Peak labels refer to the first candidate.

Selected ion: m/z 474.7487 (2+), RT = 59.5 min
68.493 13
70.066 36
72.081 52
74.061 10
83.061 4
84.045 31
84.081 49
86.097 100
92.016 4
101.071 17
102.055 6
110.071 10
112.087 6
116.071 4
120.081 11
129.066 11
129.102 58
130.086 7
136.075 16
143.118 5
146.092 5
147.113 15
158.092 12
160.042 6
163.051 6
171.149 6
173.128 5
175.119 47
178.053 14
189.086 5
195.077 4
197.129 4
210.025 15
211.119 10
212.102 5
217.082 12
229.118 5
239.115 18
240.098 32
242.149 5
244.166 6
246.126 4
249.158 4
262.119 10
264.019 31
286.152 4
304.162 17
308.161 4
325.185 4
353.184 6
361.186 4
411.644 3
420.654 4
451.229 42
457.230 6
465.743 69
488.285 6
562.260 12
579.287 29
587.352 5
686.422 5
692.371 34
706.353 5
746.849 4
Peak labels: 84.045 (immonium E-18) | 86.097 (immonium L/I) | 101.071 (a1) | 102.055 (immonium E) | 112.087 (immonium R-17) | 120.081 (immonium F) | 158.092 (y1-17) | 175.119 (y1) | 239.115 (b2-18) | 240.098 (b2-17) | 242.149 (internal-QL) | 286.152 (y2-18) | 304.162 (y2) | 353.184 (b3-17) | 451.229 (y3) | 465.743 (precursor-18^2) | 562.260 (y4-17) | 579.287 (y4) | 692.371 (y5)
Putative peptide: QQLQFER
Certainty: near certain
Modified residues: none
Elemental formula: C41H65N13O13
Calculated monoisotopic mass: 947.4825 Da
Precursor error: +0.4 ppm
From protein: RE25260p (CG2396, Q8SXT6)
Residues: 330-336
Organism: Drosophila melanogaster
Observed mass: 947.483 Da

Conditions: In terms of species, the sample is from Drosophila melanogaster. Co-immunoprecipitation mass spectrometry was used to find endogenous interactors of the Drosophila adiponectin receptor (AdipoR). Myc-tagged AdipoR was pulled down with anti-Myc beads from larvae that express it ubiquitously. Wild-type larvae and larvae expressing an unrelated Myc-tagged seven-pass membrane protein (Smo-myc) served as negative controls, and co-expression with human adiponectin served as a positive control, each in triplicate. The sample: material: whole larvae lysate; extract: anti-Myc immunoprecipitation. Proteins were digested with trypsin. MS used: Q Exactive.